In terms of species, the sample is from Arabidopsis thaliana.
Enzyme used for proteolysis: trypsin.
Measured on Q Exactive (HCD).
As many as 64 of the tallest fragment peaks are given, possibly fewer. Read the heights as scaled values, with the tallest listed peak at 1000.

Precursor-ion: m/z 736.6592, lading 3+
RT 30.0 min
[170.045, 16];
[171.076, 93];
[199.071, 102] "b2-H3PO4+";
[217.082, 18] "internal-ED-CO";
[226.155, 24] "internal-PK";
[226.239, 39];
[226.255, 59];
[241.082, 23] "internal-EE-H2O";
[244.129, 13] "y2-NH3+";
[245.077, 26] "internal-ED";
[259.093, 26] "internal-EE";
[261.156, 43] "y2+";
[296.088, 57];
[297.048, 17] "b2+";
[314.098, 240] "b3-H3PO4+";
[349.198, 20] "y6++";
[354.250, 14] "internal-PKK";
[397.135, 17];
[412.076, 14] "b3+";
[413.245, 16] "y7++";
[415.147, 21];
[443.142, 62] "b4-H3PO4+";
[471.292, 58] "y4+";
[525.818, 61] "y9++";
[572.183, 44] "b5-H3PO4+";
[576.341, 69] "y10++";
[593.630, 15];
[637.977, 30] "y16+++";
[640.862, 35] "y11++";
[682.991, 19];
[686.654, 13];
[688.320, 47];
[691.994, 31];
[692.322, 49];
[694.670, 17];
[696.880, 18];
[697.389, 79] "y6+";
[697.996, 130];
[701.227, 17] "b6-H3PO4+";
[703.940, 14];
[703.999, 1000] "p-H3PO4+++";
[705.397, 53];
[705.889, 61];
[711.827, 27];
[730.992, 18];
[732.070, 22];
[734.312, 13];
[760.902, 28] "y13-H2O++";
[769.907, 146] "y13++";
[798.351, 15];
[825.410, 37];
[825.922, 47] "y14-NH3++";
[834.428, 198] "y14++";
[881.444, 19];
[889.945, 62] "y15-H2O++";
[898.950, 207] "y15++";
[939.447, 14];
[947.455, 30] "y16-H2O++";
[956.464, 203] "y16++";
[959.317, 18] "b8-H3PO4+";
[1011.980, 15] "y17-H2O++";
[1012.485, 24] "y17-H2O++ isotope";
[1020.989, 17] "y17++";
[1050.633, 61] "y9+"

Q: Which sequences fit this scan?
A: S(ph)EDEEEEETPKKPEPINK 99%